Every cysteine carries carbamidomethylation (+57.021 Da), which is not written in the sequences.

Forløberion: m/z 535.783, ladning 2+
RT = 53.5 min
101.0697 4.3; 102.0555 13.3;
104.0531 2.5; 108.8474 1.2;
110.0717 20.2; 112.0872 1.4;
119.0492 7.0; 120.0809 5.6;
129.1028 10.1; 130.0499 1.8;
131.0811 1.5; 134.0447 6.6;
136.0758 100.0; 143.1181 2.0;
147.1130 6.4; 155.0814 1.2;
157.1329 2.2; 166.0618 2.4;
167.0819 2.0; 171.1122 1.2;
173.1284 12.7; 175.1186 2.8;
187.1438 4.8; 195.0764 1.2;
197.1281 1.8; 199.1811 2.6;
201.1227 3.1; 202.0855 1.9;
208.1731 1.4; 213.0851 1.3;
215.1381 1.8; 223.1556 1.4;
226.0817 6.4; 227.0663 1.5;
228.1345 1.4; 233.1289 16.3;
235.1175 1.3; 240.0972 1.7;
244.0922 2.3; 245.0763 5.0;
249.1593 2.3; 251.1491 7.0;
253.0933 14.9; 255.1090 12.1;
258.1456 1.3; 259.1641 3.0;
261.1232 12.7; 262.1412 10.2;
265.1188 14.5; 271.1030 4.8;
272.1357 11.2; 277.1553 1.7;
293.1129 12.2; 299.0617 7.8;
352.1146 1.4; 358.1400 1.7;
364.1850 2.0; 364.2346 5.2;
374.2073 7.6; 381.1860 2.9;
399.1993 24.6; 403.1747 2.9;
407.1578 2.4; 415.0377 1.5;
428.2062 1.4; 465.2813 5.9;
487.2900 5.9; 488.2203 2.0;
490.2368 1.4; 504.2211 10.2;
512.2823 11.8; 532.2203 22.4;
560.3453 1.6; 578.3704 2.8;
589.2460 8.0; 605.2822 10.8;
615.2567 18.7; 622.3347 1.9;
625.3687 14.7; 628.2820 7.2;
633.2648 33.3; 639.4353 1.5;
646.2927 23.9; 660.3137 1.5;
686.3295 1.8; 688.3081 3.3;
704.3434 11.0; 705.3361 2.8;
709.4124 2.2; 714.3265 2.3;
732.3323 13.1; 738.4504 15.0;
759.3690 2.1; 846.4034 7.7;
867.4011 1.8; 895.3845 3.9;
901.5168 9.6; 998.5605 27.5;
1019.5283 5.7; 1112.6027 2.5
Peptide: TILHIMVED
Estimated confidence: 90%
Other possibilities: none
Calculated mass: 1069.5478 Da; Matched intensity: 9%; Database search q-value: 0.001; Protein match: UPF0597 protein FUT82_11560 (FUT82_11560, A0A0B7GYP6); Neutral mass: 1069.551 Da; Order not fixed by the main ion series: T1-I2, L3-H4, V7-E8
Interpreted peaks:
imm. E: 102.0555
imm. M: 104.0531
imm. H: 110.0717
y1: 134.0447
a2: 187.1438
b2-H2O: 197.1281
b2: 215.1381
y2-H2O: 245.0763
b4: 465.2813
b5-H2O: 560.3453
b5: 578.3704
b6: 709.4124
Another precursor seems to contribute: DRMETVYENPYILIHDK [z=4] - y1 147.1130, y2 262.1412, b2 272.1357, y3 399.1993, b3 403.1747, y4 512.2823, b4 532.2203, y5 625.3687, b5 633.2648, b6 732.3323, y6 738.4504, y7 901.5168, y8 998.5605, y9 1112.6027

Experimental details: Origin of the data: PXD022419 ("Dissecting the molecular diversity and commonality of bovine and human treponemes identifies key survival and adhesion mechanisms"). Sample conditions: material: cell pellet. Digestion protease: trypsin. Recorded on Q Exactive.